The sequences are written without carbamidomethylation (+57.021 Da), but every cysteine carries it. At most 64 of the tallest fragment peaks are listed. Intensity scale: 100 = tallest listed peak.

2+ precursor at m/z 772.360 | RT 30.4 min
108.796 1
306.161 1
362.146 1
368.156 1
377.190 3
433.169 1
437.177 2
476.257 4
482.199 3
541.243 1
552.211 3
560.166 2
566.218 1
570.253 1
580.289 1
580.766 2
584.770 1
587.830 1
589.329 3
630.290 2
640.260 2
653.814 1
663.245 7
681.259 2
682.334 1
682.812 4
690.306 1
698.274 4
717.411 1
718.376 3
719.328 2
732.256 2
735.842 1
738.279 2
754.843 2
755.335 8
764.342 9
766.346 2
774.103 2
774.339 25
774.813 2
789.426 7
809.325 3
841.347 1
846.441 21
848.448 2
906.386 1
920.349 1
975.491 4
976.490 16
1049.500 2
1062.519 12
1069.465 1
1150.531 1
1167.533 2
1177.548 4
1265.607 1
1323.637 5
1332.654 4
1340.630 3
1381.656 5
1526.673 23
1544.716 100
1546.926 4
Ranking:
* YGFNSEGAELVAMR: almost certain
PTMs: none
Calculated monoisotopic mass: 1542.7137 Da
Share of listed intensity explained: 24%
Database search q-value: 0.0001
From protein: Dihydroorotate dehydrogenase (quinone), mitochondrial (PDIGIT_LOCUS10199, A0A9W4ULJ8)
Measured neutral mass: 1542.705 Da
Order not shown by the fragments: Y1-G2, E9-L10, M13-R14
Interpreted peaks: 306.16 = y2 | 368.16 = b3 | 377.19 = y3 | 476.26 = y4 | 482.20 = b4 | 552.21 = b5-NH3 | 653.81 = y12-NH3^2 | 681.26 = b6-NH3 | 698.27 = b6 | 718.38 = y6 | 738.28 = b7-NH3 | 789.43 = y7 | 809.33 = b8-NH3 | 846.44 = y8 | 975.49 = y9 | 1062.52 = y10 | 1167.53 = b11 | 1323.64 = y12

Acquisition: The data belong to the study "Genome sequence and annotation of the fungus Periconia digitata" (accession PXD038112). The sample derives from Periconia digitata. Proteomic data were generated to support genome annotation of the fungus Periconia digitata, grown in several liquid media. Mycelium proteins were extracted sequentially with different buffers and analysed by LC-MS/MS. Sample conditions: strain: Y3 (CNCM I-4278); material: mycelium. The proteins had been digested by trypsin. MS instrument: timsTOF Pro.